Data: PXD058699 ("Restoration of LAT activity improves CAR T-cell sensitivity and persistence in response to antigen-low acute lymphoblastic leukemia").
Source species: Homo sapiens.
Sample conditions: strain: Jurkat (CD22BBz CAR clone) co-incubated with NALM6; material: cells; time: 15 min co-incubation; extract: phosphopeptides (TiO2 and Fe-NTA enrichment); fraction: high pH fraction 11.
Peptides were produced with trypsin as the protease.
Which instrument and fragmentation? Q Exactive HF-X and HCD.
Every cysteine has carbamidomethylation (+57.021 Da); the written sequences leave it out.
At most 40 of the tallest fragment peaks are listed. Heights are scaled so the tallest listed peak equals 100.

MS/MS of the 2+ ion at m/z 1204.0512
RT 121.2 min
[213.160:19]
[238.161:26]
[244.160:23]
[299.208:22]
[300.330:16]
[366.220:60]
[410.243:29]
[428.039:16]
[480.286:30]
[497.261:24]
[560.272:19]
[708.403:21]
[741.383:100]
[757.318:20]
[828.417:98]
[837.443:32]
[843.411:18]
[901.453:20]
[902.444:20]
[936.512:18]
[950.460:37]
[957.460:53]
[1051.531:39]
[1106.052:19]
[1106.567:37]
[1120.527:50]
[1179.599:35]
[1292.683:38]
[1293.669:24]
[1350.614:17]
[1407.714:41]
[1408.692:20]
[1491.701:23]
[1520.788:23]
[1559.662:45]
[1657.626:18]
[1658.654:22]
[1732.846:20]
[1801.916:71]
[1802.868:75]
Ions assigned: 238.161 is y2 +GR[Label:13C(6)], 480.286 is y4 +EI, 708.403 is y6 +EV, 837.443 is y7 +E, 936.512 is y8 +V, 1051.531 is y9 +D, 1179.599 is y10 +Q, 1292.683 is y11 +L, 1407.714 is y12 +D, 1520.788 is y13 +L, 213.160 is b2 +VL, 901.453 is y16-H3PO4++, 410.243 is b4-H3PO4
Ranking:
  VLS[Phospho]QPS[Phospho]DLDLQDVEEVEIGR[Label:13C(6)] | secure
Molecular formula: C89[13C]6H159N25O43P2 | Monoisotopic mass: 2406.0700 Da | Cleavages seen: 11 of 19 | From protein: Zinc finger protein GLI4 (GLI4, P10075) | Protein positions: 50-69 | Measured neutral mass: 2406.088 Da | Stretches of unproven order: V1-L2, S3-D7, E15-V16, E17-I18, G19-R20